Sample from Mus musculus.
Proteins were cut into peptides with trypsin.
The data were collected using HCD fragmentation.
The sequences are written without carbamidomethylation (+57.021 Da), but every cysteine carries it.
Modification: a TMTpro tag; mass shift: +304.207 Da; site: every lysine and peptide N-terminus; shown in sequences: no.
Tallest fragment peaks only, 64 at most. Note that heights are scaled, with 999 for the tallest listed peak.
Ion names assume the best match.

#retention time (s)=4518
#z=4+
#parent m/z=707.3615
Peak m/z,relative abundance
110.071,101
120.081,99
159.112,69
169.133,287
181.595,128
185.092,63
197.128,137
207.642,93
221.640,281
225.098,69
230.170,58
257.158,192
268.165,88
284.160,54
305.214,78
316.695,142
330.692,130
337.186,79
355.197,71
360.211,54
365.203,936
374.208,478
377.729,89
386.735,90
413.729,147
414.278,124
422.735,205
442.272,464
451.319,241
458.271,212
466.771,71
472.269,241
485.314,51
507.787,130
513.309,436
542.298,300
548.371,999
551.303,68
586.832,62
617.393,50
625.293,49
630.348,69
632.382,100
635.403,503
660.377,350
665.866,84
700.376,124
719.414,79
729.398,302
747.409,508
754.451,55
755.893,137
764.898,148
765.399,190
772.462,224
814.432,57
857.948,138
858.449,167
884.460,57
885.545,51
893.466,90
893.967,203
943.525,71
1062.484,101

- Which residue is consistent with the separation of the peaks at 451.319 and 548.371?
  The gap amounts to 97.052; the matching residue is proline (P) at residue mass 97.053.

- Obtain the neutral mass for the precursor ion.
  2825.417 Da; that is (m/z − 1.00728) times 4.

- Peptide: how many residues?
  It contains 21 residues.

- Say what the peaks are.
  {"451.32": "y1", "548.37": "y2", "635.40": "y3", "772.46": "y4", "386.74": "y4++", "885.55": "y5", "586.83": "y8++", "630.35": "y9++", "665.87": "y10++", "442.27": "b1", "221.64": "b1++", "513.31": "b2", "257.16": "b2++", "660.38": "b3", "330.69": "b3++", "747.41": "b4", "374.21": "b4++", "422.74": "b5++", "943.53": "b6", "472.27": "b6++", "507.79": "b7++", "551.30": "b8++", "617.39": "y3-H2O", "754.45": "y4-H2O", "377.73": "y4-H2O++", "700.38": "y11-H3PO4++", "764.90": "y12-H3PO4++", "814.43": "y13-H3PO4++", "857.95": "y14-H3PO4++", "893.47": "y15-H3PO4++", "729.40": "b4-H2O", "365.20": "b4-H2O++", "413.73": "b5-H2O++", "542.30": "b8-H2O++", "414.28": "a1", "485.31": "a2", "632.38": "a3", "719.41": "a4", "169.13": "internal PV-CO", "185.09": "internal SP", "197.13": "internal PV", "225.10": "internal HS", "268.17": "internal PVA", "284.16": "internal SPV", "355.20": "internal SPVA", "110.07": "immonium H", "120.08": "immonium F", "305.21": "whole tag", "765.40": "y12-H3PO4++ isotope", "858.45": "y14-H3PO4++ isotope"}

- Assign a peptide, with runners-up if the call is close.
  HAFSPVASVES(ph)ASGETLHSPK (95%)

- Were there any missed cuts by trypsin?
  No.